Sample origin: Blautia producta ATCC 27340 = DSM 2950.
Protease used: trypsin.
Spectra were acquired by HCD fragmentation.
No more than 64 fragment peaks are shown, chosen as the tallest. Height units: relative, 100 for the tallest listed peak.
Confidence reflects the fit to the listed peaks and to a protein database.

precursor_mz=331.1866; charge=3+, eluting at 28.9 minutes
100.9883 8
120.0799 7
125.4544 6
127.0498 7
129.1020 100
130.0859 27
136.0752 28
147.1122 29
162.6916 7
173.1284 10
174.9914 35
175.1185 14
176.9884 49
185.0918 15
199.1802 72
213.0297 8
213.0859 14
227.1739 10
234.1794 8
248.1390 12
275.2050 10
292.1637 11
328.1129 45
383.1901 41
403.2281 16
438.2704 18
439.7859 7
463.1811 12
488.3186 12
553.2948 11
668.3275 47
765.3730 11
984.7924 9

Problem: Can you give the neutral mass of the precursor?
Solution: 990.538 Da, calculated as (m/z − 1.00728) × 3.

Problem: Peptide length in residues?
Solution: A total of 8 residues.

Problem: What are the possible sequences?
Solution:
1) IIPDDYKK (99%)

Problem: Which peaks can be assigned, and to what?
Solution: 129.1020 = y1-H2O+ | 130.0859 = y1-NH3+ | 136.0752 = imm. Y | 147.1122 = y1+ | 185.0918 = int. PD-CO | 199.1802 = a2+ | 213.0859 = int. PD | 227.1739 = b2+ | 275.2050 = y2+ | 292.1637 = int. YK | 328.1129 = int. PDD | 383.1901 = y6++ | 438.2704 = y3+ | 553.2948 = y4+ | 668.3275 = y5+ | 765.3730 = y6+

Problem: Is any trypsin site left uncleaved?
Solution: Yes: after K7 (1 in all).

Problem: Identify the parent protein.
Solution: Glutamate synthase large subunit (gltB, A0ABX6J8Z2), residues 1473 to 1480.

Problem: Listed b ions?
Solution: b2.

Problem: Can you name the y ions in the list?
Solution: y1, y2, y3, y4, y5 and y6.